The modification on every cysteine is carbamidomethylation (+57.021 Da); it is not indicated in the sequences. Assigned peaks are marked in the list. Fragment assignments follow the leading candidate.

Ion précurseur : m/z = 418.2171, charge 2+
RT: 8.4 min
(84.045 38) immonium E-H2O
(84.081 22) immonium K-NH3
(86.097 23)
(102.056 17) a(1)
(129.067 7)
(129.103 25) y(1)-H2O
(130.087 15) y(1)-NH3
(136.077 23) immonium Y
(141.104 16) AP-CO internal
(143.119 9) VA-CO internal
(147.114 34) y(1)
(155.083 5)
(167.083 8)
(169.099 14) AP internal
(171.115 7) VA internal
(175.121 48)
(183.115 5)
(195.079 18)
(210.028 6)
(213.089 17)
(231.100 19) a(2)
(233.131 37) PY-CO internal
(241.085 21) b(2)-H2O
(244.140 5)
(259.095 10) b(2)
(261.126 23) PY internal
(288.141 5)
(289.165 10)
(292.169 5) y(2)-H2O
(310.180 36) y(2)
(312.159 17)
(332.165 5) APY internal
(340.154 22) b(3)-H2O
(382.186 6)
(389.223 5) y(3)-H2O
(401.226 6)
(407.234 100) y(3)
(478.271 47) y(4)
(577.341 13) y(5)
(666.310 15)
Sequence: EEVAPYK (firm)
PTMs: none; Calculated monoisotopic mass: 834.4123 Da; Mass error: +8.7 ppm; Intensity explained: 74%; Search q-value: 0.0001; Protein: ATP-dependent 6-phosphofructokinase subunit alpha (PFK1, P16861); Protein's organism: Saccharomyces cerevisiae

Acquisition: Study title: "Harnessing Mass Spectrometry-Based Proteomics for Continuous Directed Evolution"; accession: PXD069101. The sample originates from Saccharomyces cerevisiae. Peptides were generated by digestion with trypsin. Peptides were fragmented with HCD.